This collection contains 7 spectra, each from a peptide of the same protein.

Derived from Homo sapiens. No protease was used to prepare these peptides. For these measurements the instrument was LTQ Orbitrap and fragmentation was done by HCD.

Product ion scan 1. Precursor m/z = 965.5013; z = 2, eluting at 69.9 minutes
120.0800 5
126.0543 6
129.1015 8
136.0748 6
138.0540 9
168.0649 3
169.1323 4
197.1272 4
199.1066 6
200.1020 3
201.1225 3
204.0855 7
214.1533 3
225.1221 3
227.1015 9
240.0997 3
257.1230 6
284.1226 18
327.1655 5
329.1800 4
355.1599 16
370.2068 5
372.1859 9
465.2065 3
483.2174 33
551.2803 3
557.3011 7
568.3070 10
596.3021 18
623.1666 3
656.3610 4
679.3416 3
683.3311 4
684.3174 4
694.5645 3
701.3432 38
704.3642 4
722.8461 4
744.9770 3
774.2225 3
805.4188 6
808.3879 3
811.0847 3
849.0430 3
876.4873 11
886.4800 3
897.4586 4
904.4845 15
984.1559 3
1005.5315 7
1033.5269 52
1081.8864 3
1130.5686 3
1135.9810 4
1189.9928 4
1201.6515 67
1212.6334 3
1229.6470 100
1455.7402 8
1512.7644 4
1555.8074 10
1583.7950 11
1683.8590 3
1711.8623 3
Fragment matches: {"120.0800": "imm F", "169.1323": "int. PV-28", "197.1272": "int. PV", "199.1066": "int. EP-28", "200.1020": "int. AQ", "201.1225": "y2-18", "227.1015": "int. EP", "257.1230": "int. GAQ", "284.1226": "int. PEG", "329.1800": "y3-18", "355.1599": "int. PEGA", "370.2068": "int. GAQL", "483.2174": "int. PEGAQ", "551.2803": "int. PVPEGA", "557.3011": "b5", "596.3021": "int. PEGAQL", "683.3311": "y7-18", "684.3174": "y7-17", "701.3432": "y7", "704.3642": "b6", "805.4188": "b7", "876.4873": "a8", "886.4800": "b8-18", "897.4586": "y9", "904.4845": "b8", "1005.5315": "a9", "1033.5269": "b9", "1130.5686": "b10", "1201.6515": "a11", "1229.6470": "b11", "1455.7402": "b13", "1512.7644": "b14", "1555.8074": "a15", "1583.7950": "b15", "1683.8590": "a16", "1711.8623": "b16"}
Likeliest peptide: RLTGEFTVEPVPEGAQLS (near certain, 99%)

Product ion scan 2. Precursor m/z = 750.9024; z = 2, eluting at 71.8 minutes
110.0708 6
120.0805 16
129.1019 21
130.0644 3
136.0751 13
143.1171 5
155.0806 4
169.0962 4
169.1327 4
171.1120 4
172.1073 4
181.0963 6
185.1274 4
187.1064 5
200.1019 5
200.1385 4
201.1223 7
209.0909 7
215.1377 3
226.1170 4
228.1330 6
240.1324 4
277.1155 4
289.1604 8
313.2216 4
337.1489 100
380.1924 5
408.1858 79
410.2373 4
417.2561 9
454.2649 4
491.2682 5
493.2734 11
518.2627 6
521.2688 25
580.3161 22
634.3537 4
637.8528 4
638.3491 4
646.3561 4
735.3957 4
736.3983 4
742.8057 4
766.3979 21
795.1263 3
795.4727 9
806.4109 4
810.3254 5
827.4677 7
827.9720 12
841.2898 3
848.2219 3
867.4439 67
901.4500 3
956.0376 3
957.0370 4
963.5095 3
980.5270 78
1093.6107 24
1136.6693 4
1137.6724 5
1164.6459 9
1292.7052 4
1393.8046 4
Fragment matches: {"136.0751": "imm Y", "172.1073": "int. QA-28", "181.0963": "a2", "185.1274": "int. AI", "200.1019": "int. QA", "209.0909": "b2", "215.1377": "int. IT", "226.1170": "int. PQ", "289.1604": "y3", "337.1489": "b3", "380.1924": "a4", "408.1858": "b4", "410.2373": "int. PQAI", "417.2561": "y4", "493.2734": "a5", "521.2688": "b5", "580.3161": "y5", "634.3537": "b6", "637.8528": "y11-18^2", "638.3491": "y11-17^2", "735.3957": "b7", "766.3979": "y6", "867.4439": "y7", "980.5270": "y8", "1093.6107": "y9", "1164.6459": "y10", "1292.7052": "y11"}
Likeliest peptide: (pyro)-QPQAIITWYKRGG (near certain, 99%)

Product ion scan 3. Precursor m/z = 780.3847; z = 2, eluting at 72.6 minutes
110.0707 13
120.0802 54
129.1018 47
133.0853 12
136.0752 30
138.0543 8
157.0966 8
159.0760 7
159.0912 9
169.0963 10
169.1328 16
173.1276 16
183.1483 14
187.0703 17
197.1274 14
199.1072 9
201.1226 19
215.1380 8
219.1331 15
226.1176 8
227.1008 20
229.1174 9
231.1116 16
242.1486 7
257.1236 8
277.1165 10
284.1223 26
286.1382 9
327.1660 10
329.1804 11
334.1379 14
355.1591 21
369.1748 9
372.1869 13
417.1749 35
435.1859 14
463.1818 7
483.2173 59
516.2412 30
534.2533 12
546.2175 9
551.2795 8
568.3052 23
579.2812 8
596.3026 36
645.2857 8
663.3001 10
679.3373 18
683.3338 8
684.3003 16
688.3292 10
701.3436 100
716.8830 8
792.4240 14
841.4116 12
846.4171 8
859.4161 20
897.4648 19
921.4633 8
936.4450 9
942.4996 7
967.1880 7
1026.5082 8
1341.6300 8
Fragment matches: {"120.0802": "imm F", "159.0760": "a2", "187.0703": "b2", "201.1226": "y2-18", "219.1331": "y2", "257.1236": "int. GAQ", "284.1223": "int. PEG", "329.1804": "y3-18", "334.1379": "b3", "355.1591": "int. PEGA", "417.1749": "b4-18", "435.1859": "b4", "483.2173": "int. PEGAQ", "516.2412": "b5-18", "534.2533": "b5", "551.2795": "int. PVPEGA", "596.3026": "int. PEGAQL", "645.2857": "b6-18", "663.3001": "b6", "683.3338": "y7-18", "701.3436": "y7", "841.4116": "b8-18", "859.4161": "b8", "897.4648": "y9", "1026.5082": "y10", "1341.6300": "b13"}
Likeliest peptide: GEFTVEPVPEGAQLS (near certain, 99%)

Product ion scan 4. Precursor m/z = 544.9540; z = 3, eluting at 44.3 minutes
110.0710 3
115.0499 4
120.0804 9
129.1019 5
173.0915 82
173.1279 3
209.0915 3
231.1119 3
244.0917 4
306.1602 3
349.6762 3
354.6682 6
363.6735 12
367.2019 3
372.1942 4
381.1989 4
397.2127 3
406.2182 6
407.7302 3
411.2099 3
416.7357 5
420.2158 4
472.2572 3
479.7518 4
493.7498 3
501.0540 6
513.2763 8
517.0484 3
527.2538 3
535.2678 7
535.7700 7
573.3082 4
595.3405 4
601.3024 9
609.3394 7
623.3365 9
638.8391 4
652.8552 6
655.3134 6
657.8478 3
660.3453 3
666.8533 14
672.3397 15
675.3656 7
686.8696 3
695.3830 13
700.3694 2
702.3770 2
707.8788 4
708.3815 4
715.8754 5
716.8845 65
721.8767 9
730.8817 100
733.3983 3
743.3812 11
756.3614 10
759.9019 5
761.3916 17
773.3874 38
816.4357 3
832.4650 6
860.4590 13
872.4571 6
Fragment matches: {"115.0499": "b2", "120.0804": "imm F", "173.0915": "y2", "244.0917": "b3", "372.1942": "b7-18^2", "381.1989": "b7^2", "513.2763": "b5", "527.2538": "y5-17", "623.3365": "b11^2", "638.8391": "y11^2", "655.3134": "y6-17", "657.8478": "b12-18^2", "660.3453": "b6", "666.8533": "b12^2", "672.3397": "y6", "686.8696": "y12-17^2", "695.3830": "y12^2", "721.8767": "b13-18^2", "730.8817": "b13^2", "733.3983": "a7", "743.3812": "b7-18", "756.3614": "y7-17", "759.9019": "y13^2", "761.3916": "b7", "773.3874": "y7", "832.4650": "a8", "860.4590": "b8", "872.4571": "y8"}
Likeliest peptide: GGELRFTVTQRSQPG (near certain, 99%)

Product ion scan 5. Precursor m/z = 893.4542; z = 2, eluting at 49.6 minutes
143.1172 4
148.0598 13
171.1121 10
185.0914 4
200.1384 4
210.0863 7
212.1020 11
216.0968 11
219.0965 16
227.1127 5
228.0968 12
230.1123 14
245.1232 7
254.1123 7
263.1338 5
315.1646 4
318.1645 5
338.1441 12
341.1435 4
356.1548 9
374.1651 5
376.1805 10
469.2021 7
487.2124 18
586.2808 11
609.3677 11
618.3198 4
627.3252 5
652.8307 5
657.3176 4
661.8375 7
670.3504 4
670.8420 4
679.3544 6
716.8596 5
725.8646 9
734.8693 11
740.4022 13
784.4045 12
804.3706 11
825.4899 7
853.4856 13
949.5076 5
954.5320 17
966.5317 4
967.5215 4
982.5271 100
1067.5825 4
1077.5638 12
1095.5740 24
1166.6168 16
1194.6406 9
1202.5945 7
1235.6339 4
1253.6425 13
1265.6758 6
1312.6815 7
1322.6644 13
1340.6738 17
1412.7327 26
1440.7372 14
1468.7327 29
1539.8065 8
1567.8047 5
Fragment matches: {"143.1172": "int. VA-28", "148.0598": "y1", "171.1121": "int. VA", "185.0914": "int. PS", "212.1020": "int. TQ-18", "216.0968": "int. SQ", "219.0965": "y2", "228.0968": "b3-18", "230.1123": "int. TQ", "315.1646": "int. SQV", "318.1645": "y3", "356.1548": "b4-18", "374.1651": "b4", "487.2124": "int. PSSSQ", "586.2808": "int. PSSSQV", "609.3677": "int. PIRIE", "618.3198": "b12-18^2", "627.3252": "b12^2", "661.8375": "b13-18^2", "670.8420": "b13^2", "725.8646": "b14-18^2", "734.8693": "b14^2", "740.4022": "b7", "784.4045": "b15^2", "804.3706": "y8", "825.4899": "a8", "853.4856": "b8", "954.5320": "a9", "982.5271": "b9", "1166.6168": "b11", "1202.5945": "y11", "1235.6339": "b12-18", "1253.6425": "b12", "1312.6815": "a13", "1322.6644": "b13-18", "1340.6738": "b13", "1412.7327": "y13", "1440.7372": "a14", "1468.7327": "b14", "1539.8065": "a15", "1567.8047": "b15"}
Likeliest peptide: GSTQPIRIEPSSSQVAE (near certain, 99%)

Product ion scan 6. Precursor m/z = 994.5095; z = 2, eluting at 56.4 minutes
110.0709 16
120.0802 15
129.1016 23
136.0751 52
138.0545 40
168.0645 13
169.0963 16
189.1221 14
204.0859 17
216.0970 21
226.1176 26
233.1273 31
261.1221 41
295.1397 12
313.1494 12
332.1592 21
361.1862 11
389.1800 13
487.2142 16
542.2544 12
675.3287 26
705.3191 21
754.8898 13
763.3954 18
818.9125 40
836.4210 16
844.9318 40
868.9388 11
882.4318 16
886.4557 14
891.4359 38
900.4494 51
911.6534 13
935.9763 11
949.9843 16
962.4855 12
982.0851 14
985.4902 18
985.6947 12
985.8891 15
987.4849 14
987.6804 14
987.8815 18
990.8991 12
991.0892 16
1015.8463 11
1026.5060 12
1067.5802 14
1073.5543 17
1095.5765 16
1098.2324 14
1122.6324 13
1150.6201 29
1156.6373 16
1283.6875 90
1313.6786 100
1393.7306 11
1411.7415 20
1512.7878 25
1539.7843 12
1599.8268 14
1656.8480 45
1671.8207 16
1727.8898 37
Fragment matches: {"136.0751": "imm Y", "169.0963": "int. PA", "189.1221": "y2", "216.0970": "int. SQ", "226.1176": "int. QP", "233.1273": "a2", "261.1221": "b2", "313.1494": "int. PAGS", "332.1592": "b3", "361.1862": "a4", "389.1800": "b4", "487.2142": "int. PSSSQ", "542.2544": "int. PAGSTQ", "675.3287": "y7", "705.3191": "b7", "836.4210": "b16^2", "891.4359": "b17-18^2", "900.4494": "b17^2", "949.9843": "b18^2", "985.4902": "precursor-18^2", "1073.5543": "y10", "1283.6875": "y12", "1313.6786": "b12", "1411.7415": "y13", "1512.7878": "y14", "1599.8268": "y15", "1656.8480": "y16", "1671.8207": "b16", "1727.8898": "y17"}
Likeliest peptide: YPAGSTQPIRIEPSSSQVA (near certain, 99%)

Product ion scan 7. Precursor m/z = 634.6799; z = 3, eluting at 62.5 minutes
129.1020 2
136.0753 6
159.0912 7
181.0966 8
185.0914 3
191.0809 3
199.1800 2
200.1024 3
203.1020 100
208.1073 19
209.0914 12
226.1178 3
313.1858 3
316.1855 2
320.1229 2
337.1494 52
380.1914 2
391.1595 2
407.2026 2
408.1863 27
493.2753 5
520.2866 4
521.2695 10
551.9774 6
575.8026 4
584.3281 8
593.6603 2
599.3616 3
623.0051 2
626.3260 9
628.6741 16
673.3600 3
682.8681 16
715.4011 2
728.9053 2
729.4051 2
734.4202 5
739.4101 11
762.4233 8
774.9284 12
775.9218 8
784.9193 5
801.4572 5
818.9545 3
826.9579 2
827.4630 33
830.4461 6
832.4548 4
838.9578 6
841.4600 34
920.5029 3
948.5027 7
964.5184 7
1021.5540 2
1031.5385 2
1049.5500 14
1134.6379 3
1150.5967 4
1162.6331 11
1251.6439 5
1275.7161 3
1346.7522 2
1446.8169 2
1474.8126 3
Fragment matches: {"136.0753": "imm Y", "159.0912": "imm W", "185.0914": "y2-18", "200.1024": "int. QA", "203.1020": "y2", "208.1073": "b2-18", "209.0914": "b2-17", "226.1178": "b2", "313.1858": "int. QAI", "316.1855": "y3", "337.1494": "b3-17", "407.2026": "b4-18", "408.1863": "b4-17", "520.2866": "b5-18", "521.2695": "b5-17", "575.8026": "y10^2", "626.3260": "y11^2", "628.6741": "precursor-18^3", "673.3600": "y7", "682.8681": "y12^2", "734.4202": "b7-18", "739.4101": "y13^2", "774.9284": "y14^2", "784.9193": "b14-18^2", "801.4572": "y8", "830.4461": "y15-17^2", "838.9578": "y15^2", "841.4600": "b15-18^2", "920.5029": "b8-18", "964.5184": "y9", "1150.5967": "y10", "1251.6439": "y11"}
Likeliest peptide: QPQAIITWYKRGGSLPS (near certain, 99%)

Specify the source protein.
Basement membrane-specific heparan sulfate proteoglycan core protein (HSPG2, P98160).